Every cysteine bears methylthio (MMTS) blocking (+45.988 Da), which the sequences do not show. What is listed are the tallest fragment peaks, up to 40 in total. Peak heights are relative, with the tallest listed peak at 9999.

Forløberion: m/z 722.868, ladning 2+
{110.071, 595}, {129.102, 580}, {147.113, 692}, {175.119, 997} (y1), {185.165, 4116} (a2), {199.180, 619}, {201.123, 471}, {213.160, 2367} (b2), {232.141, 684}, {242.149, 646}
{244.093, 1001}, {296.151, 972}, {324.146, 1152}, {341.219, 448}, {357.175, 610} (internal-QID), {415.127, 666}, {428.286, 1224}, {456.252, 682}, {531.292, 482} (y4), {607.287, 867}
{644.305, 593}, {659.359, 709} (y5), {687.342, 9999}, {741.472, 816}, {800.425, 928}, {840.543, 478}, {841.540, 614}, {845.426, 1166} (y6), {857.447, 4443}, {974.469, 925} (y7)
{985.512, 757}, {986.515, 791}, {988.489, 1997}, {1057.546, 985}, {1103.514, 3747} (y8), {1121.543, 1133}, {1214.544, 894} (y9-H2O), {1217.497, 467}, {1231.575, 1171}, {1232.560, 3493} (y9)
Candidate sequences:
1. VIEEEWQQIDR (confidence 90%)
Modifications: none
Calculated mass: 1443.6994 Da
Explained intensity: 35%
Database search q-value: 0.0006
Protein match: Solute carrier family 25 member 3 (Tmpo, A0A8I6AFR4)
Precursor neutral mass: 1443.721 Da
Probable co-eluting peptide: VLQDMGLPTGAEGR (2+, m/z 722.37): 232.14 = y2, 341.22 = b3, 644.31 = b6, 687.34 = y7, 800.43 = y8, 857.45 = y9, 988.49 = y10, 1231.58 = y12

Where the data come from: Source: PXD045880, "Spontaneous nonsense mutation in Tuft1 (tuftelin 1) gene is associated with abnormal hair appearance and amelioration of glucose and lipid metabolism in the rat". Material from Rattus norvegicus was analysed. Experimental condition: strain: BXH6 recombinant inbred; material: liver; genotype: Tuft1 nonsense mutant. The protease used was trypsin. The measurements used Orbitrap Exploris 480 as the mass spectrometer and HCD for fragmentation.